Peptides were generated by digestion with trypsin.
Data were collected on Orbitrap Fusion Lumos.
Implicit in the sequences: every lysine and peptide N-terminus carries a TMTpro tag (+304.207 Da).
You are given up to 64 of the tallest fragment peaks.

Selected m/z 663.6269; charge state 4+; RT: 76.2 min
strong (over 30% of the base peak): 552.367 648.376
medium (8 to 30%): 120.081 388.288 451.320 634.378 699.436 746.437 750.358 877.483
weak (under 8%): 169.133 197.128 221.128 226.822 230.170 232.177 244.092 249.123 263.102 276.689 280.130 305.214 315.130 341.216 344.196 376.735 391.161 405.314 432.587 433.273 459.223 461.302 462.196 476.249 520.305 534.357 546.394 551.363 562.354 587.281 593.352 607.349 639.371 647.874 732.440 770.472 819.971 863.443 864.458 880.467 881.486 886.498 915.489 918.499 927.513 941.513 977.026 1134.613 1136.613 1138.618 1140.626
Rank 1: QSDDLKPVFDQAFTK
Chance of being right: 99%
Modifications: only the fixed ones
Elemental formula: C102[13C]21H194N22[15N]6O35
Monoisotopic mass: 2650.4788 Da
Precursor mass error: -0.1 ppm
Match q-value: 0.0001
Order not shown by the fragments: P7-V8
Ions assigned:
ion	m/z
b6++	648.38
y2	552.37
y1	451.32
y3	699.44
b4	750.36
b8++	746.44
imm F	120.08
b10++	877.48
int(PVFD)	459.22
tag ion	305.21
y4	770.47
int(PV)	197.13
int(PV-CO)	169.13
b1	433.27
int(PVFDQ)	587.28
b11++	941.51
b5	863.44
b6-H2O++	639.37
int(FDQ)	391.16
b12++	977.03
int(PVF)	344.20
b9++	819.97
int(DQ)	244.09
int(FD)	263.10
y2-H2O	534.36
y3-H2O++	341.22
y2++	276.69
int(FT-CO)	221.13
int(FDQA)	462.20
int(FT)	249.12
int(DQA)	315.13
y4-H2O++	376.74
b2	520.31
int(LK)	546.39